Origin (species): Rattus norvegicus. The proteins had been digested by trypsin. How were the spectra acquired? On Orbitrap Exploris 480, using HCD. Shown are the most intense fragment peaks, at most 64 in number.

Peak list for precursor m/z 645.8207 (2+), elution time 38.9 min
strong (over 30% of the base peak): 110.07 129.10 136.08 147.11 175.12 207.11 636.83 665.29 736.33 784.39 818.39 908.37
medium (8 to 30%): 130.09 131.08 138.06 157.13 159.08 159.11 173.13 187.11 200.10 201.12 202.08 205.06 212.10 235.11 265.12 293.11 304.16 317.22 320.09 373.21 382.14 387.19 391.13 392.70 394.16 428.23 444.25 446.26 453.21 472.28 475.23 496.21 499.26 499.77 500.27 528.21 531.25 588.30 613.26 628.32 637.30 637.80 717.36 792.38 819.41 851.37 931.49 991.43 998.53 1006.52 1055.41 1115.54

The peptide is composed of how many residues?
Residue count: 12.

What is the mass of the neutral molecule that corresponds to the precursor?
1289.627 Da, found by subtracting 1.00728 from the m/z and multiplying the difference by 2.

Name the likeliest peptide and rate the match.
SASNLTELQGDR 0.95

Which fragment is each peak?
131.08 is a2, 159.08 is b2, 175.12 is y1, 475.23 is y4, 588.30 is y5, 637.30 is precursor-NH3++, 717.36 is y6, 818.39 is y7, 931.49 is y8, 1115.54 is y10-NH3

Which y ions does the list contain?
y1, y4, y5, y6, y7 and y8.